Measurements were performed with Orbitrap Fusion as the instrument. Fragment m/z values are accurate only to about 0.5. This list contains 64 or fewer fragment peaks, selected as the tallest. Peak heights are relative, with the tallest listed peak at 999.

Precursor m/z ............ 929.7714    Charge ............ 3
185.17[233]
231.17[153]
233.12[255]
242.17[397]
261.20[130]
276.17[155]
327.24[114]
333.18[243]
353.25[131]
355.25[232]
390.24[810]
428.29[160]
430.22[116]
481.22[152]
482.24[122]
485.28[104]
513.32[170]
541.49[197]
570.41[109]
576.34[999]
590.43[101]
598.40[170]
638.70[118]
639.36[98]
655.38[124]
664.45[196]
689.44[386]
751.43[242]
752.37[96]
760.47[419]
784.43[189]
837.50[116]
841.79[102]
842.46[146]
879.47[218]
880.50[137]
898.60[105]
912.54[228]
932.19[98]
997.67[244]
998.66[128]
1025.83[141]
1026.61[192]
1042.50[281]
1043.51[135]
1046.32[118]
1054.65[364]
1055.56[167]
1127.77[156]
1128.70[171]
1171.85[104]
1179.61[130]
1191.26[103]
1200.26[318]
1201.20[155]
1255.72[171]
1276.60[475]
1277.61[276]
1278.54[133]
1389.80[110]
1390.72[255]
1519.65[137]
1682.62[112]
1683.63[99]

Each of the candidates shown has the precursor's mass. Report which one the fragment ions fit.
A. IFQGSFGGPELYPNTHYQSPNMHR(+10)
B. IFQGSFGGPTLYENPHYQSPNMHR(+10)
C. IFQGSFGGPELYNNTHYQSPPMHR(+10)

Best fit: B
Matches (b and y ions) = 14 for A, 22 for B and 10 for C.

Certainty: 0.99
Interpreted peaks: 185.17 (y_1), 233.12 (a_2), 261.20 (b_2), 428.29 (b_4-H2O), 590.43 (y_9++), 664.45 (y_5), 751.43 (y_6), 752.37 (y_6 isotope), 760.47 (y_12++), 841.79 (y_13++), 879.47 (y_7), 880.50 (y_7 isotope), 898.60 (y_14++), 997.67 (y_16++), 1042.50 (y_8), 1043.51 (y_8 isotope), 1054.65 (y_18++), 1171.85 (y_20++), 1179.61 (y_9), 1191.26 (y_21-H2O++), 1200.26 (y_21++), 1276.60 (y_10), 1277.61 (y_10 isotope), 1390.72 (y_11), 1519.65 (y_12)